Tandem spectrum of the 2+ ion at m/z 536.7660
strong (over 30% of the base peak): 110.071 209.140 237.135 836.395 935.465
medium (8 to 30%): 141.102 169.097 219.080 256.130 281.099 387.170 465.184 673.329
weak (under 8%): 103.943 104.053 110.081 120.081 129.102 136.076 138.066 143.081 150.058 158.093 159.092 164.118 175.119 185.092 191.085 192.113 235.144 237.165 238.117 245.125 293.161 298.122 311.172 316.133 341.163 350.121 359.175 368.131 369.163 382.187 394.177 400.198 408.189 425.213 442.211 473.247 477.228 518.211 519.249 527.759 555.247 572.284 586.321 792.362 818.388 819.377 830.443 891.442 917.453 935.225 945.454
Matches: {"HVYTFYSR": "99%"}
Elemental formula: C51H69N13O13; Theoretical neutral mass: 1071.5138 Da; Precursor error: +3.4 ppm; Intensity explained: 63%; From protein: Formylmethanofuran dehydrogenase subunit E related protein (MMP0965, Q6LYM5); Protein positions: 76-83; Organism: Methanococcus maripaludis; Measured neutral mass: 1071.517 Da
Explained peaks:
110.071: immonium H
120.081: immonium F
136.076: immonium Y
158.093: y1-NH3
175.119: y1
209.140: a2
237.135: b2
245.125: y2-NH3
382.187: b3-H2O
400.198: b3
408.189: y3-NH3
425.213: y3
527.759: prec-H2O++
572.284: y4
673.329: y5
818.388: y6-H2O
836.395: y6
917.453: y7-H2O
935.465: y7

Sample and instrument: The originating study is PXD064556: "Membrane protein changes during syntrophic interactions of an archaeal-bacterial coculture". The study covers Nitratidesulfovibrio vulgaris str. Hildenborough and Methanococcus maripaludis S2. The sample: treatment: monoculture; material: whole cells; medium: CCMA medium, anaerobic, 37 °C; time: stationary phase. Enzyme: trypsin. Data were collected with HCD fragmentation on Orbitrap Exploris 480.